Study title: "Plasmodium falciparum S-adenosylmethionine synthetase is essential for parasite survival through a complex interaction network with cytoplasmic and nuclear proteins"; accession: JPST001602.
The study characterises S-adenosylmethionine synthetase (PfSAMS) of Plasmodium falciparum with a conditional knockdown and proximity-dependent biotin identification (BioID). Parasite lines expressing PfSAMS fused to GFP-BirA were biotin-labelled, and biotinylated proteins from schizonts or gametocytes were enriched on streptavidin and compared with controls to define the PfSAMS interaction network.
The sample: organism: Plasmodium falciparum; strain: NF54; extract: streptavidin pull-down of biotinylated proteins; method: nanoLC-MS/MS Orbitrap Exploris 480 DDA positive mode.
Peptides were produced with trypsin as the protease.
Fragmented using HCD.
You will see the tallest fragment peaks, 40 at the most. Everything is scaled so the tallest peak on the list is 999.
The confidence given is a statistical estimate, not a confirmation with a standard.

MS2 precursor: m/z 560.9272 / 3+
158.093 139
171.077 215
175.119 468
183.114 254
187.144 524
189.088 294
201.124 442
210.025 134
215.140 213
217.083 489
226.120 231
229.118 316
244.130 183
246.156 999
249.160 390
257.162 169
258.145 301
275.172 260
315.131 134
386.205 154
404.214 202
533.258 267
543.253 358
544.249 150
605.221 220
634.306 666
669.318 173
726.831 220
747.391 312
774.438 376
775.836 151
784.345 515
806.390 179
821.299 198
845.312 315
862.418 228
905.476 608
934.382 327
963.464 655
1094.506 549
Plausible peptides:
1. IDDDKMTDLTEEQK (secure, 99%)
Explained intensity: 59%
Backbone bonds with an ion: 11 of 13
Order taken from the database: D4-K5, Q13-K14
Assigned peaks:
634.306: y5
963.464: y8
1094.506: y9
187.144: LT-28 internal
784.345: y13^2
217.083: TD internal
201.124: a2
934.382: b8
229.118: b2
747.391: y6
258.145: y2-17
189.088: TD-28 internal
533.258: y4
275.172: y2
862.418: y7
726.831: y12^2
215.140: LT internal
404.214: y3
244.130: DK internal
669.318: y11^2
257.162: y2-18
386.205: y3-18
775.836: y13-17^2